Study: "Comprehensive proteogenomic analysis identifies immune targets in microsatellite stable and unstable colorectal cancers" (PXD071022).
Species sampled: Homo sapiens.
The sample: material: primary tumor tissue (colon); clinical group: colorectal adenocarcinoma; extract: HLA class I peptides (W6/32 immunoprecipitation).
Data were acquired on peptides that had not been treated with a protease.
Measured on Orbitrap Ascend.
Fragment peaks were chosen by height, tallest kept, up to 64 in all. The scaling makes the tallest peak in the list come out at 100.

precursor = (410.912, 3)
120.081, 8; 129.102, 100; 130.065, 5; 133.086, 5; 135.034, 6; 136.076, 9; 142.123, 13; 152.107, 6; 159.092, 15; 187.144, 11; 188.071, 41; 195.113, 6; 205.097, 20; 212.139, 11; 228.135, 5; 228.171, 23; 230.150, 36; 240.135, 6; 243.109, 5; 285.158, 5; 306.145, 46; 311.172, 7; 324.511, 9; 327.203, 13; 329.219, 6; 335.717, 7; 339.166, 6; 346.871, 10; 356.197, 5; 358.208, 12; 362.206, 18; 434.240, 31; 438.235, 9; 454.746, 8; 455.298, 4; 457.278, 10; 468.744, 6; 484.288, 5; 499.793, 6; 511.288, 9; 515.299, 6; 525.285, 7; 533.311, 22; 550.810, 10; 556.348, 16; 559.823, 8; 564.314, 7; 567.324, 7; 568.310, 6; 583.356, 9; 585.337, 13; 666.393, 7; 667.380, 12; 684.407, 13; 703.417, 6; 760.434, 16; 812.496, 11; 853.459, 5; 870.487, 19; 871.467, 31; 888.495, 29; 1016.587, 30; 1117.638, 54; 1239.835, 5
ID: LTKQGGLVKTW (prob. 0.99)
Formula: C57H95N15O15; Monoisotopic mass: 1229.7132 Da; Share of listed intensity explained: 54%; Bonds covered: 10 of 10; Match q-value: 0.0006; Protein's organism: Homo sapiens; Observed mass: 1229.714 Da; Residues whose order the peaks leave open: none
Peak identities:
159.09 imm(W)
187.14 a2
205.10 y1
212.14 int. TK-18
228.14 int. GGL
228.17 int. VK
230.15 int. TK
243.11 int. QGG
306.15 y2
327.20 int. GGLV
329.22 int. VKT
358.21 int. TKQ
434.24 y3
499.79 y9-18(2+)
511.29 b5-17
515.30 y4-18
533.31 y4
550.81 y10-17(2+)
567.32 b6-18
568.31 b6-17
585.34 b6
703.42 y6
760.43 y7
870.49 y8-18
871.47 y8-17
888.50 y8
1016.59 y9
1117.64 y10